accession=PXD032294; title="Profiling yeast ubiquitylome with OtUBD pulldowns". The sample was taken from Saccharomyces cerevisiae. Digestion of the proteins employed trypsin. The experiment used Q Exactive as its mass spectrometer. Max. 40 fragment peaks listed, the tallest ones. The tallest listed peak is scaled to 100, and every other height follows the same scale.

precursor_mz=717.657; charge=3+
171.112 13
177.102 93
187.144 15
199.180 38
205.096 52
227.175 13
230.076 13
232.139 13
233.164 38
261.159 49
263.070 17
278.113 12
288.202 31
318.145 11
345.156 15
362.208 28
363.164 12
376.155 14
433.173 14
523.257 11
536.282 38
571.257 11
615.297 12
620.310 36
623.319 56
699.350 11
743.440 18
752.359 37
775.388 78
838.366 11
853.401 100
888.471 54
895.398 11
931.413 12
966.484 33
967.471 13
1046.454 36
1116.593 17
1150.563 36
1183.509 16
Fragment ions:
m/z 232.139: y2 +GR
m/z 931.413: y8
m/z 1046.454: y9 +D
m/z 1183.509: y10 +H
m/z 838.366: y14++
m/z 205.096: b2 +GF
m/z 363.164: b4 +AS
m/z 345.156: b4-H2O
m/z 177.102: a2
Plausible peptides: {"GFASIYNTNHDNSSYFTGR": "90%"}
Modifications: none
Calculated mass: 2149.9453 Da
Backbone bonds with an ion: 7 of 18
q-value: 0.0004
From protein: Uncharacterized transporter YHL008C (YHL008C, P38750)
Species: Saccharomyces cerevisiae
Observed mass: 2149.949 Da
Order taken from the database: G1-F2, A3-S4, Y6-N9, N12-T17, G18-R19
Further peaks fit a co-eluting peptide: FLTPENANNPSITESPYTR (3+, m/z 717.68): b2 261.159, b3 362.208, y4 536.282, y7 853.401, y8 966.484, y10 1150.563